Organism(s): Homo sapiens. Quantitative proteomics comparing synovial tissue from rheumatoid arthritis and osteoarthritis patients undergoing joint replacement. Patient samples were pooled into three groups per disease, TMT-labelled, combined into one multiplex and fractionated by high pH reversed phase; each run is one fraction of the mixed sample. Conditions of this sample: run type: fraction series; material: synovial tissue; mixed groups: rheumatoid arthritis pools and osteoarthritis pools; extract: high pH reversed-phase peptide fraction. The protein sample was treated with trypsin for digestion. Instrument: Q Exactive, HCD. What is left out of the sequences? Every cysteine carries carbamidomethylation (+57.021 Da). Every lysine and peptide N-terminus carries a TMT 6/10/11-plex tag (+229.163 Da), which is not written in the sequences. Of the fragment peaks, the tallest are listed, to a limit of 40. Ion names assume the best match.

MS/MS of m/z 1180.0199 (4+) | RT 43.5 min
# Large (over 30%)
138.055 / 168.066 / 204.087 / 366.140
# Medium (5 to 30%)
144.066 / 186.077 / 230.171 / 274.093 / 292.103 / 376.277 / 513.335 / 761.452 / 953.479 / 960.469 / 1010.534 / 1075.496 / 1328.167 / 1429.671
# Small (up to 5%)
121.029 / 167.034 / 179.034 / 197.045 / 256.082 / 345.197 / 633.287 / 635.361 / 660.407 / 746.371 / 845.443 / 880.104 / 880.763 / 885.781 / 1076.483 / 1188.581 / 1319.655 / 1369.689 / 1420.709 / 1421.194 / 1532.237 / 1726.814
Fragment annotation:
138.055  HexNAc fragment
144.066  HexNAc fragment
168.066  HexNAc-2H2O
186.077  HexNAc-H2O
204.087  HexNAc
230.171  whole tag
345.197  b1
366.140  HexHexNAc
376.277  y1
513.335  y2
633.287  b3
660.407  y3
746.371  b4
761.452  y4
845.443  b5
885.781  Y0³⁺
953.479  Y1³⁺
960.469  b6
1075.496  b7
1188.581  b8
1328.167  Y0²⁺
Sequences that fit:
1. DQCIVDDITYNVNDTFHK, glycosylated (about 2061 Da of glycan, composition uncertain), taking the precursor as the M+1 isotope peak: highly likely
Measured neutral mass: 4716.050 Da